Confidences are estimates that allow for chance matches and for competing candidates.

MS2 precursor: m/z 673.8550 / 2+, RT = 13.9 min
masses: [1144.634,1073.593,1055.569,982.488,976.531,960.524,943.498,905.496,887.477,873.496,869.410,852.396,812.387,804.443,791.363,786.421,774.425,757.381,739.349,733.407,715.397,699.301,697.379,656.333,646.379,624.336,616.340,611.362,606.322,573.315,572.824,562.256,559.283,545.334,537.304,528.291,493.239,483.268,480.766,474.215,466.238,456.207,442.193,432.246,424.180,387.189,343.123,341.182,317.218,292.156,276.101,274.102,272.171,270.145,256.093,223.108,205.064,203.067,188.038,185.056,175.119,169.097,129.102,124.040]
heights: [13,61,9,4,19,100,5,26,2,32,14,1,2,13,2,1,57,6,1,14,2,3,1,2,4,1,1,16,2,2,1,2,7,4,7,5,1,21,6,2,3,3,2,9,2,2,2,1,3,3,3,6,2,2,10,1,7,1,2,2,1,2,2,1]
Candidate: DSALSVYKPNPR, near certain
Modifications: none; Calculated mass: 1345.6990 Da; Precursor error: -2.6 ppm; Explained intensity: 65%; Backbone bonds with an ion: 10 of 11; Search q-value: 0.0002; Protein: ATP phosphoribosyltransferase (PPAR00522_LOCUS22255, A0A7S0VXH2); Position in protein: 75-86; Neutral mass: 1345.695 Da; Stretches of unproven order: P9-N10
Peak identities:
y_1	175.119
b_2-H2O	185.056
b_2	203.067
b_3-H2O	256.093
y_2	272.171
b_3	274.102
b_4	387.189
b_5-H2O	456.207
y_4-NH3	466.238
b_5	474.215
y_8 2+	480.766
y_4	483.268
y_9 2+	537.304
y_10 2+	572.824
y_5	611.362
y_11 2+	616.340
y_6	774.425
y_7	873.496
b_9-H2O	943.498
y_8	960.524
y_9	1073.593
y_10	1144.634

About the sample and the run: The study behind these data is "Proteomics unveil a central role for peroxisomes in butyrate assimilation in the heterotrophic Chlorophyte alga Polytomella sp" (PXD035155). Biological source: Polytomella sp. SAG 198.80. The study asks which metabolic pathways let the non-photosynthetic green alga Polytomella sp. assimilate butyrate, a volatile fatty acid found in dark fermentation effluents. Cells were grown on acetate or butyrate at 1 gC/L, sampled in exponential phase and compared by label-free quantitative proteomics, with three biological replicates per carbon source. Recorded for this sample: strain: SAG 198.80; material: cells; medium: HBP medium with butyrate (1 gC/L); time: exponential growth phase. Proteins were subjected to digestion with trypsin. The instrument in this experiment was Q Exactive HF.